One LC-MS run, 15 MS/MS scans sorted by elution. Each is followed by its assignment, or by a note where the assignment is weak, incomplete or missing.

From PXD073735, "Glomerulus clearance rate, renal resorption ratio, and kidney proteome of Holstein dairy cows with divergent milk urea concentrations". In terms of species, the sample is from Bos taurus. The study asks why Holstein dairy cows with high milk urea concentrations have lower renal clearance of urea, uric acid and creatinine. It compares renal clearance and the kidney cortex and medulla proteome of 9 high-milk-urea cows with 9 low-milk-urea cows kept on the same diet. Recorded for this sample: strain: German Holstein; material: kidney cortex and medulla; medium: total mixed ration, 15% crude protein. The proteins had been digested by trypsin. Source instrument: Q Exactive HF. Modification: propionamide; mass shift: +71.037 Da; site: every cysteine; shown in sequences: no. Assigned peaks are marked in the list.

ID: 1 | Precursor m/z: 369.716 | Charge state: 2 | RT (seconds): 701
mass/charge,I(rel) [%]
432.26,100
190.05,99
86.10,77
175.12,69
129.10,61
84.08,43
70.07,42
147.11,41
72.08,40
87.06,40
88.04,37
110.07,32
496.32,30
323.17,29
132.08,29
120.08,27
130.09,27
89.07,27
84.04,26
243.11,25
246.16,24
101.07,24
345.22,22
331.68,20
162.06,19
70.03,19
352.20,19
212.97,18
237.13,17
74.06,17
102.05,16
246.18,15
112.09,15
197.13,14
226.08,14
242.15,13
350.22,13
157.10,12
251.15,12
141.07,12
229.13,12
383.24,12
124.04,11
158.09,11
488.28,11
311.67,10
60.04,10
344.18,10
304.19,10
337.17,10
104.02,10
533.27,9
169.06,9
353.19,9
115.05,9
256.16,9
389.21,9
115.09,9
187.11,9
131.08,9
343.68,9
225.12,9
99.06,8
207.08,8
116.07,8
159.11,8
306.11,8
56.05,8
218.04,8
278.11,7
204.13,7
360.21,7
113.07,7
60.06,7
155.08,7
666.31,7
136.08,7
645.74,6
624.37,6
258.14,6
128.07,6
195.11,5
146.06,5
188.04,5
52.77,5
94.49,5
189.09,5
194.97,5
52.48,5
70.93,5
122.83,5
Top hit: unidentified

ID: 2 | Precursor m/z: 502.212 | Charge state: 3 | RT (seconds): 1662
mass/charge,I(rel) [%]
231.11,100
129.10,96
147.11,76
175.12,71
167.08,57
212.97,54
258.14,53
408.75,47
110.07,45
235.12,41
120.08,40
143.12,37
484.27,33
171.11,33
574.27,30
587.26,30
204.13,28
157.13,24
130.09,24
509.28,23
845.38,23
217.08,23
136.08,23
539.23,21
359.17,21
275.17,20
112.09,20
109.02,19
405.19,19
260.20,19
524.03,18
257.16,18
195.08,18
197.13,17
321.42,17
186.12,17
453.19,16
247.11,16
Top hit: unknown

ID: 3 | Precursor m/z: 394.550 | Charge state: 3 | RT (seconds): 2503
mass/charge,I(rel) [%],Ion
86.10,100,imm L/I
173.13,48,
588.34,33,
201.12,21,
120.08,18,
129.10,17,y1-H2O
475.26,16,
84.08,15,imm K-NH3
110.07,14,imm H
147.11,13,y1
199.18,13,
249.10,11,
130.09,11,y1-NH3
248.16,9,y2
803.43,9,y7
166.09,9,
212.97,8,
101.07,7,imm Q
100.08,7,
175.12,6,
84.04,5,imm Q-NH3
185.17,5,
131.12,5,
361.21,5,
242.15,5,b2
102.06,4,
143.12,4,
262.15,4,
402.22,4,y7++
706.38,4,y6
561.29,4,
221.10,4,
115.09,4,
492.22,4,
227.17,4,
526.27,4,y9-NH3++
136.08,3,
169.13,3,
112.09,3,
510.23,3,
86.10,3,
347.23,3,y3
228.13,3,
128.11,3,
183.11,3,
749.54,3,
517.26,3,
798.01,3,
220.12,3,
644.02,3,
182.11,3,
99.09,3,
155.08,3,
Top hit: LQHPDMLVTK
How sure: 85%
Next best: another sequence or form [15%]
Modified residues: none | Elemental formula: C52H88N14O15S

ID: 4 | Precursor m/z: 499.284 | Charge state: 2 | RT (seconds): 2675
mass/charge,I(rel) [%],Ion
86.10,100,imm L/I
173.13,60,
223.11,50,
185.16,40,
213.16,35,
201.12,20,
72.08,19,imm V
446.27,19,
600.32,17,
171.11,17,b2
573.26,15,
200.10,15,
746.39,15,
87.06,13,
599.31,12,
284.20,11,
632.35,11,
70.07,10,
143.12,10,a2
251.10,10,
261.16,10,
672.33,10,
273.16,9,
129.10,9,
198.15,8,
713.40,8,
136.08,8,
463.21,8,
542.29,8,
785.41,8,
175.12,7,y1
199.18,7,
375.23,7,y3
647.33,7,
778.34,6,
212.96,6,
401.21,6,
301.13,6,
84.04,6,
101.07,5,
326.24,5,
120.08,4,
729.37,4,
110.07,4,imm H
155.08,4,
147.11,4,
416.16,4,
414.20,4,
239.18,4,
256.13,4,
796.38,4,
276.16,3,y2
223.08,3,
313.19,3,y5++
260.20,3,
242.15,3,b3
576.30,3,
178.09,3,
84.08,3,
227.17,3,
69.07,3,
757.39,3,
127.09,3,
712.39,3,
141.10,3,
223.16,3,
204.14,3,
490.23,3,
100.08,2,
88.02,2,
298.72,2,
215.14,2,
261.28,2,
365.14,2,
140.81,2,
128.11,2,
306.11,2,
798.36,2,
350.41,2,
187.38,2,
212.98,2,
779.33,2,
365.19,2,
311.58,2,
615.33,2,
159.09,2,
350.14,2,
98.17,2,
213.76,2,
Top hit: GLAMLHVTR
How sure: 35%
Next best: another sequence or form [65%]
Apparently also in the isolation window: AVILGPPGSGK (2+), giving y1 147.11, y2 204.14, b3 284.20, y6 542.29, y7 599.31, y8 712.39

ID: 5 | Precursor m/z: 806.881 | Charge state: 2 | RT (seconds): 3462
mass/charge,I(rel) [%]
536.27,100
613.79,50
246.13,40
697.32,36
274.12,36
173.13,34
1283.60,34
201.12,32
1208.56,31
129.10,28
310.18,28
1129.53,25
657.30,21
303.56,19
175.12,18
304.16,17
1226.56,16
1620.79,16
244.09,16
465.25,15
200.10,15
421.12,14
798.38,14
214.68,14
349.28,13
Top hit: not identified

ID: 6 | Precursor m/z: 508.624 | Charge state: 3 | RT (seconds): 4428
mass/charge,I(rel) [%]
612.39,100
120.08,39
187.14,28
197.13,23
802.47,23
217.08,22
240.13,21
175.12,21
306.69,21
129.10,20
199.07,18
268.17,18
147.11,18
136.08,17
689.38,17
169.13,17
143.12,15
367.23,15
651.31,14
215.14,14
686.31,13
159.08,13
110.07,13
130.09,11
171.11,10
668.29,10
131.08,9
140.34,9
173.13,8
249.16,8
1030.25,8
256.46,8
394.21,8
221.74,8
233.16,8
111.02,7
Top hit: none found

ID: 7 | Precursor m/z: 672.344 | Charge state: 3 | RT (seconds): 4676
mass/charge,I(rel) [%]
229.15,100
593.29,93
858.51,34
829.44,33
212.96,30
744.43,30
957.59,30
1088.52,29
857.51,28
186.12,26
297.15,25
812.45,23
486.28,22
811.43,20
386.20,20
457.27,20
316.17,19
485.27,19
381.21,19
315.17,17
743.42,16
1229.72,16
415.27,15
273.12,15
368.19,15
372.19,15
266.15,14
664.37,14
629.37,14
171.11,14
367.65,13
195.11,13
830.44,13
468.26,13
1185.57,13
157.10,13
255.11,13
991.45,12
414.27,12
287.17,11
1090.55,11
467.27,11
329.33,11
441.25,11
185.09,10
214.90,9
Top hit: no confident match

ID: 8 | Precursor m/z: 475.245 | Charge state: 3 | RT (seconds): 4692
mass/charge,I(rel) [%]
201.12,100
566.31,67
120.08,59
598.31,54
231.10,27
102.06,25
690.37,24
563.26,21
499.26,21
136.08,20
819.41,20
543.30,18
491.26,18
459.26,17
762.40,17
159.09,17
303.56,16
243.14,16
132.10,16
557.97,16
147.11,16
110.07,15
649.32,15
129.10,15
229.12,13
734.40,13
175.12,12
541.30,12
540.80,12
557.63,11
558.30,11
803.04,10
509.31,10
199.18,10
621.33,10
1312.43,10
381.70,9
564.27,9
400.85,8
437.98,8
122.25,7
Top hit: no peptide assigned

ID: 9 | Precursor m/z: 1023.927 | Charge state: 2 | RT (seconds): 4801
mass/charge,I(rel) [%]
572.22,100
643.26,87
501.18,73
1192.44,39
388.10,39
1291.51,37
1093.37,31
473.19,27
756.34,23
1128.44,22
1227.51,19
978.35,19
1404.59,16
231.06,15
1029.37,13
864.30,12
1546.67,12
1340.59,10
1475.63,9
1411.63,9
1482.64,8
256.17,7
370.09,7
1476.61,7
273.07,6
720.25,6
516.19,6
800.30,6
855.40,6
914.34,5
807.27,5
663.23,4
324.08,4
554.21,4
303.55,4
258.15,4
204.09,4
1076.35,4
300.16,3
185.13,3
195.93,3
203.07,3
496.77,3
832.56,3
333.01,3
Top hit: none found

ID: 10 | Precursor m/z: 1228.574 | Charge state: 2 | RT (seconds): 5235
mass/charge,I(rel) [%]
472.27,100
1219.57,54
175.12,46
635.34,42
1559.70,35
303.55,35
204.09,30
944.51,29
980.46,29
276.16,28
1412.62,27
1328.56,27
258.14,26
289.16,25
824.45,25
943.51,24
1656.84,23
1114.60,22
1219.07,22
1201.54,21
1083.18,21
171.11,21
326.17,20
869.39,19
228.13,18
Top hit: unidentified

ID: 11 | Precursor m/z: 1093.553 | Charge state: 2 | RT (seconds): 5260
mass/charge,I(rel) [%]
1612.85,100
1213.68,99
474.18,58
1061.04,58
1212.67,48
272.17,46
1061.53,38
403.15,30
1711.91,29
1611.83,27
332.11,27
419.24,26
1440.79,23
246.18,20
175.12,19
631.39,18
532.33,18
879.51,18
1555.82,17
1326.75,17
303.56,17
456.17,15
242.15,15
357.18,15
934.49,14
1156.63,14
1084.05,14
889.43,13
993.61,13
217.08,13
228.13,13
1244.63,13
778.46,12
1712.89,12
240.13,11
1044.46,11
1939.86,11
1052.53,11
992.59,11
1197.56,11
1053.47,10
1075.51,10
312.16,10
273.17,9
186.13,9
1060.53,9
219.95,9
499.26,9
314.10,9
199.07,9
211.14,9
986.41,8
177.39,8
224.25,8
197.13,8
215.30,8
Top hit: unassigned
Part of the spectrum fits: DTDAAVGDNIGYITFVLFPR (2+), giving y1 175.12, b2 217.08, y2 272.17, b3 332.11, b4 403.15, y3 419.24, b5 474.18, y4 532.33, y5 631.39, y6 778.46, y7 879.51, y8 992.59, y10 1212.67

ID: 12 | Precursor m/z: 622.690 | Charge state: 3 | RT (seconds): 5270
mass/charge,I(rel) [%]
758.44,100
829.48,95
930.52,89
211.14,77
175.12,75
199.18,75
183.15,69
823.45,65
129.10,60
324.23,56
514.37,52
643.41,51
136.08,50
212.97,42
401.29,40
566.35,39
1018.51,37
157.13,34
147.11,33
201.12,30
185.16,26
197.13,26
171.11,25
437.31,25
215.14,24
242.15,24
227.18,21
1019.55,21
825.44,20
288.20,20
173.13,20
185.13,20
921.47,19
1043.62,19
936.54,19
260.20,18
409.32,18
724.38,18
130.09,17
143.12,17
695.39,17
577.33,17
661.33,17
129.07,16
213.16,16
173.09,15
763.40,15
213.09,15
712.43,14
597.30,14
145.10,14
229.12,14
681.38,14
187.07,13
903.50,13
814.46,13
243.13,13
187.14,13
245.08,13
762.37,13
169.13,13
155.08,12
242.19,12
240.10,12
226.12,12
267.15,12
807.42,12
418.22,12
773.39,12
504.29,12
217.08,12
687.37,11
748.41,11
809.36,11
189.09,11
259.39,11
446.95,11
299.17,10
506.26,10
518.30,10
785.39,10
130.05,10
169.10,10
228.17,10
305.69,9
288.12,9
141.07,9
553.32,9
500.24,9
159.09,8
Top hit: unassigned

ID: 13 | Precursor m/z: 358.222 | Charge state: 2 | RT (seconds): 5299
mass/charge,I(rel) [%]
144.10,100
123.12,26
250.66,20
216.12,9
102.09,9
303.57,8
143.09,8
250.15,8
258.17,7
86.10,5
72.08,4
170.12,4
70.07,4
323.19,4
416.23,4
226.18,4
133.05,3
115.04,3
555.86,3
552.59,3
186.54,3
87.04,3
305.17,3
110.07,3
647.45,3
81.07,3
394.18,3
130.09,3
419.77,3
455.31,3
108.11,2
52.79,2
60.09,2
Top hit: no reliable match

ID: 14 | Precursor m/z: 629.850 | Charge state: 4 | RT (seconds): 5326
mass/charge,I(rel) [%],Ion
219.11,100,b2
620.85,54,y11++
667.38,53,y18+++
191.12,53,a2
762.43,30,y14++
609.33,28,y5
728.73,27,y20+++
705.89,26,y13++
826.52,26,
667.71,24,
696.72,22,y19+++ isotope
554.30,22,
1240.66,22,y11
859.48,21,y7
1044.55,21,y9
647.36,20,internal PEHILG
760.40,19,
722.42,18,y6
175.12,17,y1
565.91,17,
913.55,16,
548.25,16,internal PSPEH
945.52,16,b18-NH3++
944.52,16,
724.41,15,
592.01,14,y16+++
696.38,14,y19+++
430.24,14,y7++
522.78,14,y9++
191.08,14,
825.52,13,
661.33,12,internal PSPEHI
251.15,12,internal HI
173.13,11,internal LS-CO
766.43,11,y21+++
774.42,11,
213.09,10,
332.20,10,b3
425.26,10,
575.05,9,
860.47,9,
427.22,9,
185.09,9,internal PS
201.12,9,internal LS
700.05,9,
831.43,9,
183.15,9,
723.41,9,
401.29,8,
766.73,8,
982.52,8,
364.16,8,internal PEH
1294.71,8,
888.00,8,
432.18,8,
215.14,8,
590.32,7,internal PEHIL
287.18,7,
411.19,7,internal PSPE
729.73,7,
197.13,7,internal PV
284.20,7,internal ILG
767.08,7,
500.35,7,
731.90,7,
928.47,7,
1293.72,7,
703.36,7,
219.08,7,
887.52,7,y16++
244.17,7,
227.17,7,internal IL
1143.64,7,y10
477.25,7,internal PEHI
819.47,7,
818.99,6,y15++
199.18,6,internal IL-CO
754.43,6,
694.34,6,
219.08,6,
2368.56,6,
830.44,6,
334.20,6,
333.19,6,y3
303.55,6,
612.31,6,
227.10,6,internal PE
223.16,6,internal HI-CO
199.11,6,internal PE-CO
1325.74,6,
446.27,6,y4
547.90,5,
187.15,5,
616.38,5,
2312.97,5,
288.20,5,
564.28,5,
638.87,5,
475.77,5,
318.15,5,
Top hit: FALPSPEHILGLPVGQHIYLSAR selected as M+1
How sure: 90%
Modified residues: none | Elemental formula: C118H183N31O30

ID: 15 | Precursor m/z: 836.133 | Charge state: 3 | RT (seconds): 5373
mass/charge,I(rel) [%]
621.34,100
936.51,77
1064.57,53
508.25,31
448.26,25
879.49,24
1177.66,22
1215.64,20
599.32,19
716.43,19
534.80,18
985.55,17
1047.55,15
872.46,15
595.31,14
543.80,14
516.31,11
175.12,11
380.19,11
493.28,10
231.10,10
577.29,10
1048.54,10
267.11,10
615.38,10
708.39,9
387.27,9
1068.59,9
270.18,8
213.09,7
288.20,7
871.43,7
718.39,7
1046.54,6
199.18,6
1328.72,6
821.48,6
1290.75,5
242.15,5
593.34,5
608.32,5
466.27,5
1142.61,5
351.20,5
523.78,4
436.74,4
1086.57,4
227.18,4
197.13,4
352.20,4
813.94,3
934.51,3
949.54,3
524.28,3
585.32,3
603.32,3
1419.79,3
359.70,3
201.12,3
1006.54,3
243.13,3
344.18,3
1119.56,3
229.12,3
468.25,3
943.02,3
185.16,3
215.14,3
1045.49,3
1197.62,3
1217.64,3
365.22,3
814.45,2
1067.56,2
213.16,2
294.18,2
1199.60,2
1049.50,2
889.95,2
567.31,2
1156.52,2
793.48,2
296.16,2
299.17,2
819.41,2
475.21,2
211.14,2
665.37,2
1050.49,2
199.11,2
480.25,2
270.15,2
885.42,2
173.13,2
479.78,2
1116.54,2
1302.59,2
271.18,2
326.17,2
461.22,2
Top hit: unassigned